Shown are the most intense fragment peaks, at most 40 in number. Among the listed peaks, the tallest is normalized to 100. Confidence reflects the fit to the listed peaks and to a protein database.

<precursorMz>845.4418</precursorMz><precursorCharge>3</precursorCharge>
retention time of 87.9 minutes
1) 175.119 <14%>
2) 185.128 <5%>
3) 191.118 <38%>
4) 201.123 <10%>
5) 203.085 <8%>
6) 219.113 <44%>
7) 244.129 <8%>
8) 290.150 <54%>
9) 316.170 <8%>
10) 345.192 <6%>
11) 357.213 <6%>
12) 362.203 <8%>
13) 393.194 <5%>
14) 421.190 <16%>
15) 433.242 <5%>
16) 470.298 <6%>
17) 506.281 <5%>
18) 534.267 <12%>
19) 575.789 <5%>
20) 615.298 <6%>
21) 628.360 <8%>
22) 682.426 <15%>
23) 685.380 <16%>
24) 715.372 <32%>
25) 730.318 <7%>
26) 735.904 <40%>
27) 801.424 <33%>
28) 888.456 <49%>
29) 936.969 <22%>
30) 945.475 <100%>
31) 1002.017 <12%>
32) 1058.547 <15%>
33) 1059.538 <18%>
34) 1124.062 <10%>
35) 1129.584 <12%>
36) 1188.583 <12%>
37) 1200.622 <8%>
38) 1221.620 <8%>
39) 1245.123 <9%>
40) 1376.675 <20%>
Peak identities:
mz,ion
244.129,y5-NH3++
362.203,y3+
433.242,y4+
575.789,b10++
715.372,y7+
1058.547,y10+
1129.584,y11+
1200.622,y12+
1221.620,b11+
Interpretation: LFKPSFDVTDALAALETPNAASQK (prob. 90%)
Molecular formula: C114H180N28O37; Precursor mass error: -1.1 ppm; Explained intensity: 14%; Cleavages seen: 8 of 23; Protein match: DNA topoisomerase 2-binding protein 1 (Topbp1, Q6ZQF0); Residues: 835-858; Organism: Mus musculus; Neutral mass: 2533.304 Da; Order not fixed by the main ion series: L1-D10, L15-T17, P18-A20, S22-K24
Likely co-fragmented peptide: AFAMIIDKLEEDINSSMTNSTAASRPPVTLR/4 at m/z 845.43, with y1+ 175.119, b2+ 219.113, b3+ 290.150, b4+ 421.190, y6+ 682.426, b12+ 1376.675

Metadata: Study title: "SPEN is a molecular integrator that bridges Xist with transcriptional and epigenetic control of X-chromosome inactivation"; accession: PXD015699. Sample from Mus musculus. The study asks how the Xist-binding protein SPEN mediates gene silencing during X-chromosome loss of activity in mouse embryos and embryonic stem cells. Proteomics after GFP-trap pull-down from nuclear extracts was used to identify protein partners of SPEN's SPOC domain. Conditions of this sample: material: nuclear extract; extract: GFP-trap immunoprecipitate. Digestion enzyme: trypsin. Recorded with HCD fragmentation (instrument: Q Exactive HF-X).